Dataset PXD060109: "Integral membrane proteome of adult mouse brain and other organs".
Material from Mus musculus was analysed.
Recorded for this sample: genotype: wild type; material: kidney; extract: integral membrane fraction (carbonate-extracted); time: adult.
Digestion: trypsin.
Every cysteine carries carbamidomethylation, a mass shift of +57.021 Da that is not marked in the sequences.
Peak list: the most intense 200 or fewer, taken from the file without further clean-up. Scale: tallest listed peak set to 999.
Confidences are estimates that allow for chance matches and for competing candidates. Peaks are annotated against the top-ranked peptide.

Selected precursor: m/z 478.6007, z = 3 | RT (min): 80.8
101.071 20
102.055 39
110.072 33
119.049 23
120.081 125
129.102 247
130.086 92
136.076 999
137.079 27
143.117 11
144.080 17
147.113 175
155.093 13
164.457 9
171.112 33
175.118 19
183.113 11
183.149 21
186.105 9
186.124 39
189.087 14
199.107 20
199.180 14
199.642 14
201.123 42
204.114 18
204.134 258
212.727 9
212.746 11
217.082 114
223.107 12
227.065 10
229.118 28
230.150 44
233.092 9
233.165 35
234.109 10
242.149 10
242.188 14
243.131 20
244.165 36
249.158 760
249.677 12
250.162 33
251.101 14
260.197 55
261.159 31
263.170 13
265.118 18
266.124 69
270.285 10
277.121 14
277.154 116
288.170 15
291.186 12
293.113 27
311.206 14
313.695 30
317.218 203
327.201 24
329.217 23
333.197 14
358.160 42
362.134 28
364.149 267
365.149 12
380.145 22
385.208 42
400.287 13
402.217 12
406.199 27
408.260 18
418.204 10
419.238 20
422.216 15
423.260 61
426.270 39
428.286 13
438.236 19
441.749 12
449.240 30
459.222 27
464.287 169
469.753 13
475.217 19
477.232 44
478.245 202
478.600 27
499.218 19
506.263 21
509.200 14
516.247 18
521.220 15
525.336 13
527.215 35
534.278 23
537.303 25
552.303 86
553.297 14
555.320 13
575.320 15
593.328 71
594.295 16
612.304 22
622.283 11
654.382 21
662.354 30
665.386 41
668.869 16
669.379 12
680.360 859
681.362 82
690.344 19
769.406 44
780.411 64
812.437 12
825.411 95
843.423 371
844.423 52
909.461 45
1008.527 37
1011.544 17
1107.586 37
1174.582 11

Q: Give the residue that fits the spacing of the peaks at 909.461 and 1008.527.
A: It works out to 99.066, which fits valine (V) (residue mass 99.068).

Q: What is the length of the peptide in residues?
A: It contains 12 residues.

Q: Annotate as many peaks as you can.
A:
147.113	y1 +K
260.197	y2 +L
423.260	y3 +Y
552.303	y4 +E
665.386	y5 +I
333.197	y5²⁺
780.411	y6 +D
909.461	y7 +E
1008.527	y8 +V
1107.586	y9 +V
668.869	y11²⁺ +TK
199.107	b2 +PT
327.201	b3 +K
426.270	b4 +V
525.336	b5 +V
263.170	b5²⁺
654.382	b6 +E
769.406	b7 +D
385.208	b7²⁺
441.749	b8²⁺ +I
1011.544	b9 +E
506.263	b9²⁺
1174.582	b10 +Y
129.102	y1-H2O
130.086	y1-NH3
242.188	y2-H2O
408.260	b4-H2O
171.112	a2
478.600	parent³⁺
311.206	TKV-H2O internal
329.217	TKV internal
358.160	EDI internal
406.199	IEY internal
428.286	TKVV internal
521.220	DIEY internal
102.055	Imm-E
136.076	Imm-Y
137.079	Imm-Y 13C

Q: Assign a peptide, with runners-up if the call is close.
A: PTKVVEDIEYLK (confidence 99%)

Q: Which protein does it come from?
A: NADH dehydrogenase [ubiquinone] 1 alpha subcomplex subunit 10, mitochondrial (Ndufa10, Q99LC3), residues 266 to 277.

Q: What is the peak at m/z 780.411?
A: That peak, m/z 780.411, is y6: the last 6 residues (DIEYLK), charge 1+.

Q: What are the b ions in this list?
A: b2, b3, b4, b5, b6, b7, b8, b9 and b10.

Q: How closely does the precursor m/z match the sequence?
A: The calculated m/z equals 478.6011; accordingly, the error equals -0.7 ppm.